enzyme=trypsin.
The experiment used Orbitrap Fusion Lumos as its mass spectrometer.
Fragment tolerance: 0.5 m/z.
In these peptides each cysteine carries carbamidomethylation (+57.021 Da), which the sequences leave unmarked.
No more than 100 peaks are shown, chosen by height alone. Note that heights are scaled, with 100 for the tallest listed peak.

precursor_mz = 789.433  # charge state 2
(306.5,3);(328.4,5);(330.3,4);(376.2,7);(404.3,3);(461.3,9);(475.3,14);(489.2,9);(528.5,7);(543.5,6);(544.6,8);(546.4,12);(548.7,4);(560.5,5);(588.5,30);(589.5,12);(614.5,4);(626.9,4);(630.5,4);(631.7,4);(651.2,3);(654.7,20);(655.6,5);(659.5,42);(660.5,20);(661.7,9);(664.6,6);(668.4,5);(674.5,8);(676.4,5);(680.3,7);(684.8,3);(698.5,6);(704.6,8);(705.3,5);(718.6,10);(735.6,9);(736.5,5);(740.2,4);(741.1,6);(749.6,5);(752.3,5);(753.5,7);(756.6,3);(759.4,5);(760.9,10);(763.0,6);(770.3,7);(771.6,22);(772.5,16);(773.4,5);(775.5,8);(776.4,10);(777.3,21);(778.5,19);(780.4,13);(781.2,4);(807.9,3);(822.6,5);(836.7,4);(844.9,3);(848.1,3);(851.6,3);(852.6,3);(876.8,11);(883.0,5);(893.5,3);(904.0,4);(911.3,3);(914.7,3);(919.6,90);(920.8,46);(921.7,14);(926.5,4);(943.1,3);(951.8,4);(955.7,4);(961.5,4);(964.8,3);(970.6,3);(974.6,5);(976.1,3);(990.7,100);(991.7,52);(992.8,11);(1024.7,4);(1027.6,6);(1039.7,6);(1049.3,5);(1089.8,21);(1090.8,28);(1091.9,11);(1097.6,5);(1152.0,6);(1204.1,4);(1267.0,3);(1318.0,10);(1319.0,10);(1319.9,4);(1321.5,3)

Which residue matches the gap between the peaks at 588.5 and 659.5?
For a gap of 71.0, the match is alanine (A), with residue mass 71.0.

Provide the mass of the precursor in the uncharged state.
Computed: 1576.851 Da. Method: (m/z − 1.00728) × 2.

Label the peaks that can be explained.
y3-NH3 (330.3) | y4 (404.3) | a4 (461.3) | a5 (560.5) | b5 (588.5) | b5 iso1 (589.5) | b6 (659.5) | b6 iso1 (660.5) | y7-NH3 (718.6) | y7 (735.6) | y7 iso1 (736.5) | b7 (756.6) | y8 (822.6) | b9 (914.7) | y9 (919.6) | y9 iso1 (920.8) | y10 (990.7) | y10 iso1 (991.7) | b10 (1027.6) | y11 (1089.8) | y13 (1318.0) | y13 iso1 (1319.0)

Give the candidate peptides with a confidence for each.
FIDLVAPSALFGAEK (confident)